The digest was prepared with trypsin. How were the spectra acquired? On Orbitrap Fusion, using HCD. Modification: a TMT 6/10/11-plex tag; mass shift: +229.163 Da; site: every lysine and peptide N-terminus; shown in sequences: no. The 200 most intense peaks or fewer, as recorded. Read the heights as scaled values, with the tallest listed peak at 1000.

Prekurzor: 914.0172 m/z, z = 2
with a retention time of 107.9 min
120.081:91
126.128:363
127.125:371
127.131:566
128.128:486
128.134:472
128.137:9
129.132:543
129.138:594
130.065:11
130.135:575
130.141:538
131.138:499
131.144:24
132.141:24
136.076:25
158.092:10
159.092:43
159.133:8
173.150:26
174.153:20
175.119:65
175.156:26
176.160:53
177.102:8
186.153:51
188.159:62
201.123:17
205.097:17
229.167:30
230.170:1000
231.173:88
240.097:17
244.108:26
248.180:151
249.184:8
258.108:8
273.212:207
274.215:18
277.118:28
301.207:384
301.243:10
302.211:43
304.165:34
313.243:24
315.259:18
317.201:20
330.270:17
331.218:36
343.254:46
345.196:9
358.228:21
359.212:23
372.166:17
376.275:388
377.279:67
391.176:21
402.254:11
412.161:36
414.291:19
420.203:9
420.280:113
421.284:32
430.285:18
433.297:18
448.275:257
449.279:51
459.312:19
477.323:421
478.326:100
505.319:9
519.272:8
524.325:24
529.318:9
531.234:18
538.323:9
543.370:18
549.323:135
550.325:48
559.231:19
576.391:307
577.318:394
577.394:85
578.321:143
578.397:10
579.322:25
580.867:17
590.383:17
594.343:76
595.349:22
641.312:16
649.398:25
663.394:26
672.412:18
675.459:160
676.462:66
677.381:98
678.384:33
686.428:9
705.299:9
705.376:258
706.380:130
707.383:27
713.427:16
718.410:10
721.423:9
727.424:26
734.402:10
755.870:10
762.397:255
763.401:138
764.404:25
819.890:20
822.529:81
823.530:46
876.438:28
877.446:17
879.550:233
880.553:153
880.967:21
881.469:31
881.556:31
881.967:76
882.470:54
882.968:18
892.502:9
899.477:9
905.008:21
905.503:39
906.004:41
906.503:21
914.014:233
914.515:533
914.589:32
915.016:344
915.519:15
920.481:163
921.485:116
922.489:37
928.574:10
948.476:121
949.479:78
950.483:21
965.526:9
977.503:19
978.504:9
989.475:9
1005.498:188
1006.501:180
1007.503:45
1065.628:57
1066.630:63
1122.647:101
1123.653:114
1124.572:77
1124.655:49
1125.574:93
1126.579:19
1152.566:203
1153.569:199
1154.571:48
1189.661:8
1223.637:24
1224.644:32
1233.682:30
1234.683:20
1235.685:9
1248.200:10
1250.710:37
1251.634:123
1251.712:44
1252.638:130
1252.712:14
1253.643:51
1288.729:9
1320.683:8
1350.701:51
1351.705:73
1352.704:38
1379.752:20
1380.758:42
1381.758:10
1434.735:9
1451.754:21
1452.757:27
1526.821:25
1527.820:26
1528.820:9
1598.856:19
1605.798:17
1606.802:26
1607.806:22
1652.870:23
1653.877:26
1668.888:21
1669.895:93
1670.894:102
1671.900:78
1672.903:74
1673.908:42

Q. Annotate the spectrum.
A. 230.170 intact tag | 129.138 reporter ion | 130.135 reporter ion | 127.131 reporter ion | 129.132 reporter ion | 130.141 reporter ion | 131.138 reporter ion | 128.128 reporter ion | 128.134 reporter ion | 477.323 y2 | 577.318 b3 | 376.275 y1 | 301.207 b1 | 127.125 reporter ion | 126.128 reporter ion | 576.391 y3 | 705.376 b4 | 448.275 b2 | 762.397 b5 | 879.550 y6 | 914.014 prec^2 | 273.212 a1 | 1152.566 b8 | 1153.569 b8 13C | 1005.498 b7 | 1006.501 b7 13C | 920.481 a6 | 675.459 y4 | 880.553 y6 13C | 578.321 b3 13C | 763.401 b5 13C | 549.323 a3 | 706.380 b4 13C | 1252.638 b9 13C | 1251.634 b9 | 948.476 b6 | 921.485 a6 13C | 1123.653 y8 13C | 420.280 a2 | 1122.647 y8 | 478.326 y2 13C | 677.381 a4 | 1125.574 a8 13C | 120.081 F immonium | 231.173 intact tag 13C | 577.394 y3 13C | 822.529 y5 | 949.479 b6 13C | 1124.572 a8 | 1351.705 b10 13C | 377.279 y1 13C | 676.462 y4 13C | 1066.630 y7 13C | 1065.628 y7 | 1253.643 b9 13C2 | 1350.701 b10 | 449.279 b2 13C | 1124.655 y8 13C2 | 550.325 a3 13C | 1154.571 b8 13C2 | 823.530 y5 13C | 1007.503 b7 13C2 | 1251.712 y9 13C | 302.211 b1 13C | 159.092 W immonium | 906.004 prec-17^2 13C | 905.503 prec-17^2 | 1352.704 b10 13C2 | 922.489 a6 13C2 | 1250.710 y9 | 304.165 GFV internal | 678.384 a4 13C | 1224.644 a9 13C | 421.284 a2 13C | 881.556 y6 13C2 | 1233.682 y9-17 | 277.118 FE internal | 1452.757 b11 13C | 707.383 b4 13C2 | 1527.820 y11 13C | 244.108 GW internal | 764.404 b5 13C2 | 579.322 b3 13C2 | 1526.821 y11 | 132.141 reporter ion 13C | 131.144 reporter ion | 1223.637 a9 | 391.176 WGF internal | 950.483 b6 13C2 | 906.503 prec-17^2 13C2 | 905.008 prec-18^2 | 1451.754 b11 | 1379.752 y10 | 1234.683 y9-17 13C | 1126.579 a8 13C2 | 459.312 y2-18 | 977.503 a7 | 274.215 a1 13C | 205.097 GF internal | 201.123 VT internal | 240.097 EQ-18 internal | 372.166 QGW internal | 1252.712 y9 13C2 | 734.402 a5 | 578.397 y3 13C2 | 128.137 reporter ion | 1235.685 y9-17 13C2 | 978.504 a7 13C | 1434.735 b11-17 | 1528.820 y11 13C2 | 177.102 GF-28 internal | 258.108 EQ internal

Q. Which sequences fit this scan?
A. AFEQGWGFVVTK (confident, 99%)

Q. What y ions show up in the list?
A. y1, y2, y3, y4, y5, y6, y7, y8, y9, y10 and y11.